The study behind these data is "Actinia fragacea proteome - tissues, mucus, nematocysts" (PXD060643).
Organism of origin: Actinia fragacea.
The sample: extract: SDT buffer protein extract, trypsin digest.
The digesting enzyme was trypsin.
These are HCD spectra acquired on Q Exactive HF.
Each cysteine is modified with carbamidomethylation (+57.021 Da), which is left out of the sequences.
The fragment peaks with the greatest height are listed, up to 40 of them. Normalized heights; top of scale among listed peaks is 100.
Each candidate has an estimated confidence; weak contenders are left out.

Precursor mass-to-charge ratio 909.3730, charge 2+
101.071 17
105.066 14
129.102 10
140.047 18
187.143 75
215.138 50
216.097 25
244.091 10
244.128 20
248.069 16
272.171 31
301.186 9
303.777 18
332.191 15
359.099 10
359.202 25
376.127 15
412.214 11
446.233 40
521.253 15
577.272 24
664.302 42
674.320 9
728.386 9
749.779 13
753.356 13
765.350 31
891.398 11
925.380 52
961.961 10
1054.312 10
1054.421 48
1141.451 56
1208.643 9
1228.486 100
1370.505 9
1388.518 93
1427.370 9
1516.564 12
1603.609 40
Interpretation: TLSQCSSECTSMSSPR
P(correct): 0.99
Formula: C68H116N22O30S3; Bonds covered: 13 of 15; From protein: Uncharacterized protein LOC116289304 (LOC116289304, A0A6P8H6N1); Residues: 218-233; Neutral mass: 1816.731 Da
Assigned peaks:
101.071 17 imm(Q)
105.066 14 unknown
129.102 10 unknown
140.047 18 unknown
187.143 75 a2
215.138 50 b2
216.097 25 int. SQ
244.091 10 unknown
244.128 20 unknown
248.069 16 int. CS
272.171 31 y2
301.186 9 unknown
303.777 18 unknown
332.191 15 unknown
359.099 10 unknown
359.202 25 y3
376.127 15 int. SQC
412.214 11 b4-H2O
446.233 40 y4
521.253 15 unknown
577.272 24 y5
664.302 42 y6
674.320 9 unknown
728.386 9 unknown
749.779 13 y13-H2O++
753.356 13 unknown
765.350 31 y7
891.398 11 unknown
925.380 52 y8
961.961 10 unknown
1054.312 10 unknown
1054.421 48 y9
1141.451 56 y10
1208.643 9 unknown
1228.486 100 y11
1370.505 9 y12-H2O
1388.518 93 y12
1427.370 9 unknown
1516.564 12 y13
1603.609 40 y14